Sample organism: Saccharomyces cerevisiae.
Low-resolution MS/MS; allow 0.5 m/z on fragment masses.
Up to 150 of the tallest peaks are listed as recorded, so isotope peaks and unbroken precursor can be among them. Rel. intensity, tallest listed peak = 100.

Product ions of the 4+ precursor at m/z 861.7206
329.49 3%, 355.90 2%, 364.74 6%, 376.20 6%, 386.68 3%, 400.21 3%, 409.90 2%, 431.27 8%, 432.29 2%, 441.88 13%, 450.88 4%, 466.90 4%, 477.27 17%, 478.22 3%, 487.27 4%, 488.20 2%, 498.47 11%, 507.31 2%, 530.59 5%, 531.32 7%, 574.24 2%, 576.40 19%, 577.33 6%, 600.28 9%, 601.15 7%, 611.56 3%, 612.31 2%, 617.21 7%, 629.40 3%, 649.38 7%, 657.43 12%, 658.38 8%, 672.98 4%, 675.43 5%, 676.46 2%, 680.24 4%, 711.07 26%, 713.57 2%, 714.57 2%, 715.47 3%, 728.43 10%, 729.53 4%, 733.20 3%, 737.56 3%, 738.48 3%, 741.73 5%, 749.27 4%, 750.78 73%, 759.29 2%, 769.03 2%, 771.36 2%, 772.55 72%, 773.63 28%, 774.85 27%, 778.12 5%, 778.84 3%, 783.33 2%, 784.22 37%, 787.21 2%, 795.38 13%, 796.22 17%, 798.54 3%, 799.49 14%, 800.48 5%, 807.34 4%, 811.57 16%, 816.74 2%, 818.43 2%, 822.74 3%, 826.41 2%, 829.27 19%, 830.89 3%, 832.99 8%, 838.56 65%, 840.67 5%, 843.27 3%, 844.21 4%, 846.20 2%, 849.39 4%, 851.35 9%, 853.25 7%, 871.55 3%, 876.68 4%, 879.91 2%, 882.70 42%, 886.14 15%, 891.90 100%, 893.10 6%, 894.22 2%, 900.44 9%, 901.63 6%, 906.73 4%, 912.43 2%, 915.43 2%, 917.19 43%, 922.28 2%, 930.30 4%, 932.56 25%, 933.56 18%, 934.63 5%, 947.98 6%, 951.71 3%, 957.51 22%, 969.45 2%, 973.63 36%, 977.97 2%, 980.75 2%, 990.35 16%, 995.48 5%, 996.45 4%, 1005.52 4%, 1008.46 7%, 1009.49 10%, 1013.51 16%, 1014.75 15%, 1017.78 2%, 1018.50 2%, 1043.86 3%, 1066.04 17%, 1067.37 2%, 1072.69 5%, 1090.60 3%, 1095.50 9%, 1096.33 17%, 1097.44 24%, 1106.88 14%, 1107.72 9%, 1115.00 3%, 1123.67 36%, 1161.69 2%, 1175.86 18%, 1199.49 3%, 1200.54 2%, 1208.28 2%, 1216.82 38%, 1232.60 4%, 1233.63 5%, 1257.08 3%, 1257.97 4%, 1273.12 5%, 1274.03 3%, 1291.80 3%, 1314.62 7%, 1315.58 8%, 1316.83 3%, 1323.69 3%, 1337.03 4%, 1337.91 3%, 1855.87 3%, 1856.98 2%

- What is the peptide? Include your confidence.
  #1 [+229.1629]-SNPEAATLWDNALLEK[+229.1629]HYC[+57.0215]PVVTK[+229.1629]: 99%

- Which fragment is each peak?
  376.20 → y1
431.27 → b2
432.29 → b2+i
477.27 → y2
478.22 → y2+i
576.40 → y3
577.33 → y3+i
600.28 → b9^2
657.43 → b4 or y4-H2O
675.43 → y4
676.46 → y4+i
711.07 → y14^3
728.43 → b5
729.53 → b5+i
750.78 → b12^2
772.55 → y5
773.63 → y5+i
784.22 → b17^3
795.38 → y9^2
799.49 → b6
800.48 → b6+i
838.56 → b18^3
882.70 → y18^3
891.90 → b19^3
900.44 → b7
901.63 → b7+i
932.56 → y6
933.56 → y6+i
1013.51 → b8
1066.04 → y14^2
1095.50 → y7
1106.88 → b16^2
1199.49 → b9
1200.54 → b9+i
1232.60 → y8
1314.62 → b10